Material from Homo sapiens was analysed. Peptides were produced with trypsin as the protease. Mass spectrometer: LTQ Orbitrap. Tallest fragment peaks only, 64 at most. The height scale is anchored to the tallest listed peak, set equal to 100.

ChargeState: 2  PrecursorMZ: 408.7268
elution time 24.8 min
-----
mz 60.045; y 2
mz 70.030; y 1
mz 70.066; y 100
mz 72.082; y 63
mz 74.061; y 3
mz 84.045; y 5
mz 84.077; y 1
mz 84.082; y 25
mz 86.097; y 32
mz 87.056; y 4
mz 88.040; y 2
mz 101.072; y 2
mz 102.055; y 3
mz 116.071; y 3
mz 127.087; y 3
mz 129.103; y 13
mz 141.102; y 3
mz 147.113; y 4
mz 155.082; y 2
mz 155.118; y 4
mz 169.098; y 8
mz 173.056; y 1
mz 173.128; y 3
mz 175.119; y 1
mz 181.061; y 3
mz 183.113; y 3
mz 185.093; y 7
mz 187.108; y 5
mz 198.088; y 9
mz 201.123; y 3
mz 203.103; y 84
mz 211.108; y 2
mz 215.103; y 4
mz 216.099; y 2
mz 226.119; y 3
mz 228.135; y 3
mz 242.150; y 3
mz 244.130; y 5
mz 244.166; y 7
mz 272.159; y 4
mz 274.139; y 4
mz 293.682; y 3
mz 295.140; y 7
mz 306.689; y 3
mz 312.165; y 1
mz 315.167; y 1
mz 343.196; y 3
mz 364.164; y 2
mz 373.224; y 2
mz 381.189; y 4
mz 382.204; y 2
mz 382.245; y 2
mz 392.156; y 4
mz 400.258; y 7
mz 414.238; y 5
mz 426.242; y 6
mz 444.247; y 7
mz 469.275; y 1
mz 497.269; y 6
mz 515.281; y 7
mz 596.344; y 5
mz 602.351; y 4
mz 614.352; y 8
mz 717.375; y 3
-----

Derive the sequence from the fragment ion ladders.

Precursor (2+) at m/z 408.7268: neutral mass 815.439 Da.

y ions in order from the C-terminus, measured from water plus a proton (19.018):
y2 203.103: +184.085 = perhaps P + S (order unknown)
y3 274.139: +71.036 = A
y? 602.351: +328.212 = an unassigned stretch
y? 717.375: +115.024 = D
MH+ exceeds the last y ion by 99.07, corresponding to V

Reading the b ions from the N-terminus, with a proton (1.007) as the start:
b2 215.103: +214.096 = perhaps D + V (order unknown)
b3 343.196: +128.093 = K
b4 444.247: +101.051 = T
b6 614.352: +170.105 = perhaps A + V, or G + L/I (order unknown)
Between the last b ion and the whole peptide (MH+ - H2O): 184.08 = perhaps P + S (order unknown)

Between the cleavages of b 444.247 and y 274.139, by the precursor mass: 99.07 = V

These steps get as far as VDKTVA[184.085 Da], leaving the gaps open.

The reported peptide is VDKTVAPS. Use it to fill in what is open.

PS weighs 184.085, for the gap of 184.085.
The whole peptide comes to 815.439 Da, against 815.439 measured.

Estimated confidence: 0.95
Explained peaks:
70.066 immonium P
203.103 y2
72.082 immonium V
84.082 immonium K-NH3
614.352 b6
169.098 internal AP
185.093 y2-H2O
400.258 internal KTVA
444.247 b4
244.130 internal DK
187.108 a2
596.344 b6-H2O
602.351 y6
272.159 b5++
215.103 b2
274.139 y3
183.113 internal TV-H2O
74.061 immonium T
343.196 b3
201.123 internal TV
717.375 y7
173.128 internal TV-CO
141.102 internal AP-CO
88.040 y1-H2O
60.045 immonium S